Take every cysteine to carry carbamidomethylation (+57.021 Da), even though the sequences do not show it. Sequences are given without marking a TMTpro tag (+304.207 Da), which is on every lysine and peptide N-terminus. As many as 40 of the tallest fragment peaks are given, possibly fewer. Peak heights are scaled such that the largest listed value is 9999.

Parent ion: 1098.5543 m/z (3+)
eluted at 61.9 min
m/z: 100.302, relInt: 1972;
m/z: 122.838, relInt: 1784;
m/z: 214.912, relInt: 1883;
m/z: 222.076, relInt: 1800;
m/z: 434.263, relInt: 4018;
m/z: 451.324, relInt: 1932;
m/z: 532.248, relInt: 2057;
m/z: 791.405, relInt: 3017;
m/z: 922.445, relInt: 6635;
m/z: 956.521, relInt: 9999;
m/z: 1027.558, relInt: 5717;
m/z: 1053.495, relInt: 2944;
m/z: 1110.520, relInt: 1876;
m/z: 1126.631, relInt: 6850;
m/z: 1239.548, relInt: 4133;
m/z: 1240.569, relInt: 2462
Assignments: 956.521 (y8); 1126.631 (y10); 922.445 (b5); 1027.558 (y9); 1239.548 (b8); 434.263 (b1); 791.405 (b4); 1053.495 (b6); 532.248 (y4); 1110.520 (b7)
Putative peptide: EWNGMMGELLSGQADMIVAPLTINNER
P(correct): 0.90
Modified residues: only the fixed ones; Calculated mass: 3292.6215 Da; Error: +5.9 ppm; Share of listed intensity explained: 80%; Bond coverage: 10 of 26; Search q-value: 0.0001; Source protein: Glutamate receptor ionotropic, NMDA 1 (Grin1, P35438); Position in protein: 497-523; Organism: Mus musculus; Precursor neutral mass: 3292.641 Da; Order taken from the database: W2-G4, L9-I17, P20-I23, N24-R27

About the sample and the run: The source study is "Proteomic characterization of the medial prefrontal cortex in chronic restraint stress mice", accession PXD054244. The sample was obtained from Mus musculus. The proteins were cleaved with trypsin. The spectra were recorded on Orbitrap Fusion Lumos.